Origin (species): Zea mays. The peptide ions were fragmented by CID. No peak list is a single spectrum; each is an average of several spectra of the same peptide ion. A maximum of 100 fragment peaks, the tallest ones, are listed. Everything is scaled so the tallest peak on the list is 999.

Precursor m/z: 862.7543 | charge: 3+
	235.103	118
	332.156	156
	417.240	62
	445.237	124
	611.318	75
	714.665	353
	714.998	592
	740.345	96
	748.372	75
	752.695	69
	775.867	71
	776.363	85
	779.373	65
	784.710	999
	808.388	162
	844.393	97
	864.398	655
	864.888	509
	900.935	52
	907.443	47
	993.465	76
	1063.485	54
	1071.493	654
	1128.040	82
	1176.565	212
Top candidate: YAPLPEDLHAVSNWSGTHEVHAR
Confidence: 90%
Mods: none | Calculated monoisotopic mass: 2585.2411 Da | Explained intensity: 58% | Bond coverage: 11 of 22 | Residues whose order the peaks leave open: P5-D7, V11-W14, S15-T17, E19-R23
Identified fragments:
235.103: b2+
332.156: b3+
417.240: a4+
445.237: b4+
611.318: y5+
740.345: y13++
748.372: y6+
775.867: y14++
776.363: y14++ isotope
784.710: y21+++
808.388: y22+++
844.393: y15++
900.935: y16++
993.465: y9+
1071.493: y19++
1128.040: y20++
1176.565: y21++